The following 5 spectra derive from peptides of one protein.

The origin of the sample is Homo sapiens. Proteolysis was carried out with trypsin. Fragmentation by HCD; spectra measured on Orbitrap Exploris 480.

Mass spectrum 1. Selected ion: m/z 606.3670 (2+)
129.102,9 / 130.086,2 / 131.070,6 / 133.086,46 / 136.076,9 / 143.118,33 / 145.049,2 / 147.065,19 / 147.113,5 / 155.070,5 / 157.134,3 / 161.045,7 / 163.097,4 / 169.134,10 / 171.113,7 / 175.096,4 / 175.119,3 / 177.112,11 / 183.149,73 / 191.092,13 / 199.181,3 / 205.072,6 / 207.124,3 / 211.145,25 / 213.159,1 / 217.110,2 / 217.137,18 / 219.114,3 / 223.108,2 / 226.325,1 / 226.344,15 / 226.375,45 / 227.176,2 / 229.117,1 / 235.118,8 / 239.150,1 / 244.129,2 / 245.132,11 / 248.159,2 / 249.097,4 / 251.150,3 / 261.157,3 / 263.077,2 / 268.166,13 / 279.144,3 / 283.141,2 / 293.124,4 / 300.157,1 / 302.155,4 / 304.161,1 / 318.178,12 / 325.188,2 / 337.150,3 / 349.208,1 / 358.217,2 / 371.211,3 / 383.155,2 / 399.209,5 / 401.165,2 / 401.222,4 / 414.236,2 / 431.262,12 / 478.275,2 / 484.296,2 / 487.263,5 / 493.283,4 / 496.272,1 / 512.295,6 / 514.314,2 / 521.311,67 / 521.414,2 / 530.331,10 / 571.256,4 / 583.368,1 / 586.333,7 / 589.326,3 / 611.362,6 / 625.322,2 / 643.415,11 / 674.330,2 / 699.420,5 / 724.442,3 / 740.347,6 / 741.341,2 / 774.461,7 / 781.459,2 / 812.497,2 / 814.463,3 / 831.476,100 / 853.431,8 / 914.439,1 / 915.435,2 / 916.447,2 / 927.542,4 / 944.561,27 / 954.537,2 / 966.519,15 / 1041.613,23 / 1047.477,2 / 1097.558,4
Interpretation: GIPIGMLVLGNK, 90%
Ions assigned: y1 147.113 | y2 261.157 | y3 318.178 | y4 431.262 | y5 530.331 | y6 643.415 | y7 774.461 | y8 831.476 | y9 944.561 | y10 1041.613 | y10++ 521.311 | b2 171.113 | b3 268.166 | b8 781.459 | y1-H2O 129.102 | y1-NH3 130.086 | y2-NH3 244.129 | y4-NH3 414.236 | y9-NH3 927.542 | a2 143.118 | internal-IGM 302.155 | internal-PIGM 399.209 | internal-GMLV 401.222 | internal-PIGMLV 611.362

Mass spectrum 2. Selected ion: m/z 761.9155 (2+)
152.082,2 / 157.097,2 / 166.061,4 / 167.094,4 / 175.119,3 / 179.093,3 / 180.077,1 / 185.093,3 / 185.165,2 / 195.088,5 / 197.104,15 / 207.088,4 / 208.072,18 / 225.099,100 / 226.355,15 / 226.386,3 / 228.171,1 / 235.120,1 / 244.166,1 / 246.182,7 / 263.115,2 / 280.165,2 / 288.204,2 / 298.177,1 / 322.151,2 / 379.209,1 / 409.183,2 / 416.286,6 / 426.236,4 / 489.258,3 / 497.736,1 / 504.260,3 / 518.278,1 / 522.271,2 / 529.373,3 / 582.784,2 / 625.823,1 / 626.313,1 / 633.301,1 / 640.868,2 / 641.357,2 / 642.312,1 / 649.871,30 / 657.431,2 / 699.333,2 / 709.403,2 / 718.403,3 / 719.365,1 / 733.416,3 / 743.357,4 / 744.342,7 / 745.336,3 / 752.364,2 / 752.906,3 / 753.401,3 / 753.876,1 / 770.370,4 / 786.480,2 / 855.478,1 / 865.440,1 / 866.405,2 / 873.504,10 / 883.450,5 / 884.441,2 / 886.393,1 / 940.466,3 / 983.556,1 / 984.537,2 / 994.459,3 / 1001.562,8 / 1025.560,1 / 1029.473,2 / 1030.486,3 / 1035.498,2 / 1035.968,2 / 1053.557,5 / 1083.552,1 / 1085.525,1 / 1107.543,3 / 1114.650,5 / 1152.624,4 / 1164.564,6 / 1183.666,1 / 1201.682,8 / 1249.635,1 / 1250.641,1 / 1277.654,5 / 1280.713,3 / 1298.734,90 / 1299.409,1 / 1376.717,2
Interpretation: SHPSLQSEQIGIVK, 99%
Ions assigned: y2 246.182 | y4 416.286 | y5 529.373 | y6 657.431 | y7 786.480 | y8 873.504 | y9 1001.562 | y10 1114.650 | y11 1201.682 | y12 1298.734 | y12++ 649.871 | y13++ 718.403 | b2 225.099 | b3 322.151 | b4 409.183 | b5 522.271 | b8 866.405 | b9 994.459 | b9++ 497.736 | b10 1107.543 | b11 1164.564 | b11++ 582.784 | b12 1277.654 | b13 1376.717 | y2-H2O 228.171 | y9-H2O 983.556 | y9-NH3 984.537 | y11-H2O 1183.666 | y12-H2O 1280.713 | y12-H2O++ 640.868 | y12-NH3++ 641.357 | y13-H2O++ 709.403 | b2-H2O 207.088 | b5-H2O 504.260 | b6-NH3 633.301 | a2 197.104 | p-H2O++ 752.906 | p-NH3++ 753.401 | internal-PS-CO 157.097 | internal-PS 185.093 | internal-HP 235.120 | internal-PSL-H2O 280.165 | internal-PSL 298.177 | internal-PSLQ 426.236 | internal-PSLQSE 642.312

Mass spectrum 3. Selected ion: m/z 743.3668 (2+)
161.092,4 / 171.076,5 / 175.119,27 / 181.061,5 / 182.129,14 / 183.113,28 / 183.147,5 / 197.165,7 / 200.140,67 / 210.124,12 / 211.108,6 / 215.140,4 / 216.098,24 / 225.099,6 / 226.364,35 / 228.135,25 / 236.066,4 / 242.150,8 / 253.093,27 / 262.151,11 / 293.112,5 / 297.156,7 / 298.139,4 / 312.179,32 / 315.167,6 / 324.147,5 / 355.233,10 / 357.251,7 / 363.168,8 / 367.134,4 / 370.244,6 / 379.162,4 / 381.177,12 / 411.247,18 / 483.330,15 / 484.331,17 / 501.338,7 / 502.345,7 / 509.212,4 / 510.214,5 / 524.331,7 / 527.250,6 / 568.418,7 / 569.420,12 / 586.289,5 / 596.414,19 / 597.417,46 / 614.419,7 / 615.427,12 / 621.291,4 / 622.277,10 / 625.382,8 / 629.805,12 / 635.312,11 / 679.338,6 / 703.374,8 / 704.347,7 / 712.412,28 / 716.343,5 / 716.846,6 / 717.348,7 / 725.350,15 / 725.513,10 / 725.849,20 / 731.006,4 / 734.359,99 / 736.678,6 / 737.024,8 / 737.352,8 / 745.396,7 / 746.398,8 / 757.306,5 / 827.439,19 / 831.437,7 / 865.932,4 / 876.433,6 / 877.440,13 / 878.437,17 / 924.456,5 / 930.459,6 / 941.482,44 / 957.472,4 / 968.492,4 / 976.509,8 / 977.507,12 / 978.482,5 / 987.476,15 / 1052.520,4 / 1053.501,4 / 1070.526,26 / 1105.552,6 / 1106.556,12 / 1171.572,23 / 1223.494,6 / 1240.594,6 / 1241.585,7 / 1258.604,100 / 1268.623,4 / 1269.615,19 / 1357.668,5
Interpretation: QVSTENDSTLVHR, 99%
Ions assigned: y1 175.119 | y2 312.179 | y3 411.247 | y4 524.331 | y5 625.382 | y6 712.412 | y7 827.439 | y8 941.482 | y9 1070.526 | y10 1171.572 | y10++ 586.289 | y11 1258.604 | y11++ 629.805 | y12 1357.668 | y12++ 679.338 | b2 228.135 | b3 315.167 | y8-NH3 924.456 | y9-H2O 1052.520 | y9-NH3 1053.501 | y11-H2O 1240.594 | y11-NH3 1241.585 | y11-NH3++ 621.291 | b2-H2O 210.124 | b2-NH3 211.108 | b3-H2O 297.156 | b3-NH3 298.139 | b5-H2O 527.250 | b7-NH3 757.306 | a2 200.140 | p-H2O++ 734.359 | internal-TL 215.140

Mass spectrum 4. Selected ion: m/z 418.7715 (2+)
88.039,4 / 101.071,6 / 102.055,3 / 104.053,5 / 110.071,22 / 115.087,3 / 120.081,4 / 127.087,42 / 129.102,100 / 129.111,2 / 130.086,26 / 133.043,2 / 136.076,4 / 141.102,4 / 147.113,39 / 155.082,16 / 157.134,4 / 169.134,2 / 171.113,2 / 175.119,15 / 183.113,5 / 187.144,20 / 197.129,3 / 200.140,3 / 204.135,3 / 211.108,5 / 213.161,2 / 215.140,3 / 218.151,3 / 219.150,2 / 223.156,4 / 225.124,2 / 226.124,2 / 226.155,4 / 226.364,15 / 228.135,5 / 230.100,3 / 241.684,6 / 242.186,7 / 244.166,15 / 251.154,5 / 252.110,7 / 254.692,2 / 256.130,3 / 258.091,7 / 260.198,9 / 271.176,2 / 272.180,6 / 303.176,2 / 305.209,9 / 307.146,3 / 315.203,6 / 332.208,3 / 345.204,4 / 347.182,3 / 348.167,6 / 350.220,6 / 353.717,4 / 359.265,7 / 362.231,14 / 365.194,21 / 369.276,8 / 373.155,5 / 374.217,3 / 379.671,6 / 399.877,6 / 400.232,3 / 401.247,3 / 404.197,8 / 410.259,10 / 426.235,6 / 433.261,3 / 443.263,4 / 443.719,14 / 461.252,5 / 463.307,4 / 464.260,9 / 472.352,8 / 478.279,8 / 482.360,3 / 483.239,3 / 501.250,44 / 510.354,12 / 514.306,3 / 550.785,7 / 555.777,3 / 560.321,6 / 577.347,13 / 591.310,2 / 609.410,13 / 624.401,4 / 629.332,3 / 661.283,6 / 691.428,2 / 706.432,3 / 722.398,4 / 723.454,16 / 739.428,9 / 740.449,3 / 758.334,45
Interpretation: INHIVLK, 99%
Ions assigned: y1 147.113 | y2 260.198 | y3 359.265 | y4 472.352 | y5 609.410 | y5++ 305.209 | y6 723.454 | y6++ 362.231 | b2 228.135 | b3 365.194 | b4 478.279 | b5 577.347 | y1-H2O 129.102 | y1-NH3 130.086 | y2-H2O 242.186 | y6-NH3 706.432 | y6-NH3++ 353.717 | b2-NH3 211.108 | b3-H2O 347.182 | b3-NH3 348.167 | b4-NH3 461.252 | b5-NH3 560.321 | a2 200.140 | p-NH3++ 410.259 | internal-HIV 350.220 | internal-HIVL 463.307 | internal-NHIV 464.260 | Imm-H 110.071
Probably mixed in: GPTIKPC[Carbamidomethyl]PPC[Carbamidomethyl]K/3 at m/z 418.88, with b2 155.082 | b3 256.130 | y2 307.146 | y3 404.197 | y4 501.250 | y5 661.283 | y6 758.334

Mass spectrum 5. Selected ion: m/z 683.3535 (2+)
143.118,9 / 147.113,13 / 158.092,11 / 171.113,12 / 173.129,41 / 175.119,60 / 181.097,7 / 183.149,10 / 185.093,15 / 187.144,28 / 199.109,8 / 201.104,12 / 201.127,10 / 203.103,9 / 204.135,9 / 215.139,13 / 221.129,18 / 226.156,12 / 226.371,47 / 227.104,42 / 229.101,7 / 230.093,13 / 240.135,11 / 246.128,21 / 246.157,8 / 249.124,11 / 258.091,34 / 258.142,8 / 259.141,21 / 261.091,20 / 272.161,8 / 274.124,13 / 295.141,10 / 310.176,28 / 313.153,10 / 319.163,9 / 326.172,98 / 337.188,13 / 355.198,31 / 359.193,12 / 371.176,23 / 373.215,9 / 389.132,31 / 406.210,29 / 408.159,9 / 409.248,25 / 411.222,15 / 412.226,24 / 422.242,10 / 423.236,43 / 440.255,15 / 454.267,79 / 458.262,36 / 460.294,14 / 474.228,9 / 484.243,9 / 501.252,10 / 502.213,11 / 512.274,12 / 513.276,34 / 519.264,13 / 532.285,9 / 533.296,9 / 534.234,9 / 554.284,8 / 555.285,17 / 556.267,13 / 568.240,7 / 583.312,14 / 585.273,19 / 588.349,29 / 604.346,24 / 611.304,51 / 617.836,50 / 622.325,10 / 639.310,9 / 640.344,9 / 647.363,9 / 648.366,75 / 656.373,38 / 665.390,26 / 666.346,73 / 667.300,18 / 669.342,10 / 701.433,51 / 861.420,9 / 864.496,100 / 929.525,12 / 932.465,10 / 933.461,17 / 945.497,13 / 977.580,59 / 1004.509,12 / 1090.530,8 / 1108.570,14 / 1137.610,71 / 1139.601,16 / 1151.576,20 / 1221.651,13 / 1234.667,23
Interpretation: MPC[Carbamidomethyl]LYLQTLAR, 99%
Ions assigned: y1 175.119 | y2 246.157 | y4 460.294 | y5 588.349 | y6 701.433 | y7 864.496 | y8 977.580 | y9 1137.610 | y10 1234.667 | y10++ 617.836 | b2 229.101 | b3 389.132 | b4 502.213 | y1-NH3 158.092 | a2 201.104 | internal-PC[Carbamidomethyl]L 371.176

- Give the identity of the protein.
  E3 ubiquitin-protein ligase MYCBP2 (MYCBP2, O75592).